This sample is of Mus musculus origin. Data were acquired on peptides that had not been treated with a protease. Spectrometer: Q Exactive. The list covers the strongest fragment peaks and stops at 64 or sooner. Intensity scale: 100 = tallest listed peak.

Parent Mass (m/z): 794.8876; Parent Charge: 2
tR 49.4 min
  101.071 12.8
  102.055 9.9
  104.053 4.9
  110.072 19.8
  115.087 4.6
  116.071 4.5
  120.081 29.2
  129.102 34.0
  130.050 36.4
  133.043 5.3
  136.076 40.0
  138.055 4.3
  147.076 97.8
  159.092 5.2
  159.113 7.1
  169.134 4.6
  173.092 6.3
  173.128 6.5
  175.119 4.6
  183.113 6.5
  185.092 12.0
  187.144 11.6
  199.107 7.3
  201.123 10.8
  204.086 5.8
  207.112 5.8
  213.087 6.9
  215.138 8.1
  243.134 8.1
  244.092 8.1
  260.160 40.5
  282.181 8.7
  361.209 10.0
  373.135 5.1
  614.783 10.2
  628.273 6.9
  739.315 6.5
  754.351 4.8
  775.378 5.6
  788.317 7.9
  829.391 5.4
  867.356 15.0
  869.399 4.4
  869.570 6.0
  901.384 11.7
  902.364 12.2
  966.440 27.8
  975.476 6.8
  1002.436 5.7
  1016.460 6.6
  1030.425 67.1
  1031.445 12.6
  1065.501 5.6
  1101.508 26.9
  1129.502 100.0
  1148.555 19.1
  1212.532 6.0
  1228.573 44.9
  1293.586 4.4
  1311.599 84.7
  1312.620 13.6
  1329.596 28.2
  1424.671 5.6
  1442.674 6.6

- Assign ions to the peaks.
  y(1) +Q 147.076
y(2) +L 260.160
y(3) +T 361.209
b(5) 628.273
b(6) +C[Carbamidomethyl] 788.317
b(7) +I 901.384
b(8) +E 1030.425
b(9) +V 1129.502
b(10) +V 1228.573
b(10)(2+) 614.783
b(11) +T 1329.596
b(12) +L 1442.674
y(1)-17 130.050
y(2)-17 243.134
b(11)-18 1311.599
b(12)-18 1424.671
a(8) 1002.436
a(9) 1101.508
int(VT-28) 173.128
int(VT-18) 183.113
int(TL-28) 187.144
int(PT) 199.107
int(VT) 201.123
int(TL) 215.138
Q immonium 101.071
E immonium 102.055
H immonium 110.072
C(cam) immonium 133.043
Y immonium 136.076

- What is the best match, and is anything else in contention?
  {"YPTEHC[Carbamidomethyl]IEVVTLQ": 0.99}

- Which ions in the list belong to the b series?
  b5, b6, b7, b8, b9, b10, b11 and b12.

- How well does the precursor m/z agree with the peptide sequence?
  Expected m/z 794.8874; deviation +0.2 ppm.

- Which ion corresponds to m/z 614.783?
  Ion: b(10)(2+). m/z: 614.783. Corresponds to the first 10 residues (YPTEHCIEVV), charge 2+.

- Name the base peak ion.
  The identity of the m/z 1129.502 peak is b(9): the first 9 residues (YPTEHCIEV), charge 1+.